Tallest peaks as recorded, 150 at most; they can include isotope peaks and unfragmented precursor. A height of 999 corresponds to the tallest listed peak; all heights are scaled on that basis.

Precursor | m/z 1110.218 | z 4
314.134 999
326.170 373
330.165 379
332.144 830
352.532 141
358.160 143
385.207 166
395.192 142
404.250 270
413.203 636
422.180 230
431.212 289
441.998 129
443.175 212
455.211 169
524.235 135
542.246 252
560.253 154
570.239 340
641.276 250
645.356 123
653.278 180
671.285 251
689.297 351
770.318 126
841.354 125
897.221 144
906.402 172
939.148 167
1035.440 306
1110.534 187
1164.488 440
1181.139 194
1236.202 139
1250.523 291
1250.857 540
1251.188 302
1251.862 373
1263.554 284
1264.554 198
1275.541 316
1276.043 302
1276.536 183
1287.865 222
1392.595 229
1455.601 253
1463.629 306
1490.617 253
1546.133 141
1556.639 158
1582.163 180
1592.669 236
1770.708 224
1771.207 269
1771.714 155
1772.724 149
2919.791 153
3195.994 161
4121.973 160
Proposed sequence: TETVEEPIDEDAEATEEPEKETDEEEAEVEEEEEDKEK [90%]
Elemental formula: C180H277N41O89; Calculated mass: 4436.8410 Da; Bond coverage: 14 of 37; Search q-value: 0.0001; Precursor neutral mass: 4436.843 Da
Ions assigned: y3 (404.250), y7 (906.402), y8 (1035.440), y9 (1164.488), y10 (1263.554), y11 (1392.595), y12 (1463.629), y13 (1592.669), y21++ (1275.541), y25++ (1490.617), y32+++ (1250.523), b3 (332.144), b4 (431.212), b5 (560.253), b6 (689.297), y26-H2O++ (1546.133), b3-H2O (314.134), b4-H2O (413.203), b5-H2O (542.246), b6-H2O (671.285), int. PID (326.170), int. ETV (330.165), int. VEE (358.160), int. VEEP (455.211), int. PIDED (570.239), int. PIDEDA (641.276), y32+++ iso1 (1250.857), y32+++ iso2 (1251.188), y10 iso1 (1264.554), y21++ iso1 (1276.043), y21++ iso2 (1276.536)

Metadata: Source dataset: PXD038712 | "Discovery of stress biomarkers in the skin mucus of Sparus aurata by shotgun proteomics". Sample organism: Sparus aurata. Recorded for this sample: material: skin mucus; treatment: hypoxia. Proteins were proteolysed with trypsin. Spectra from Q Exactive.